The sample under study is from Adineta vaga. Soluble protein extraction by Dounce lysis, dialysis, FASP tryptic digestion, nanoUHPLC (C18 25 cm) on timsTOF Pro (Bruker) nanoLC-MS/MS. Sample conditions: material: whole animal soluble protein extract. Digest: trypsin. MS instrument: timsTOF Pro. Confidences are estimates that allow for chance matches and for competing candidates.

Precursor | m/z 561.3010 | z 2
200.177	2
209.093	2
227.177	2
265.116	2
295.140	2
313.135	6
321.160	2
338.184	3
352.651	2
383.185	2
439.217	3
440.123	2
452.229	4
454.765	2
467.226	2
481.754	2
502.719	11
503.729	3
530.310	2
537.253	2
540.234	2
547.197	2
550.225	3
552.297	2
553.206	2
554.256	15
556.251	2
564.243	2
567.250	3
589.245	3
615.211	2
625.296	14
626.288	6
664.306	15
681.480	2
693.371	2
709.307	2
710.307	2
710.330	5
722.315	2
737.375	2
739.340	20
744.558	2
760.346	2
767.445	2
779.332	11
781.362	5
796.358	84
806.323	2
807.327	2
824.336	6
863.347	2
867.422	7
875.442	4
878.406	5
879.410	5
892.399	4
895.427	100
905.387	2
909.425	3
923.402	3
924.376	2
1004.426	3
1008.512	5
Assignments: y2+ +YR at 338.184; y3+ +E at 467.226; y4+ +S at 554.256; y5+ +A at 625.296; y6+ +N at 739.340; y7+ +G at 796.358; y8+ +V at 895.427; y9+ +I at 1008.512; b2+ +LI at 227.177; y2-NH3+ at 321.160; y6-NH3+ at 722.315; y7-NH3+ at 779.332; y8-NH3+ at 878.406; y8-H2O++ at 439.217; p-H2O++ at 552.297; y8-NH3+ M+1 at 879.410
Likeliest peptide: LIVGNASEYR
ID confidence: high
Could also be: -
Mass error: -0.2 ppm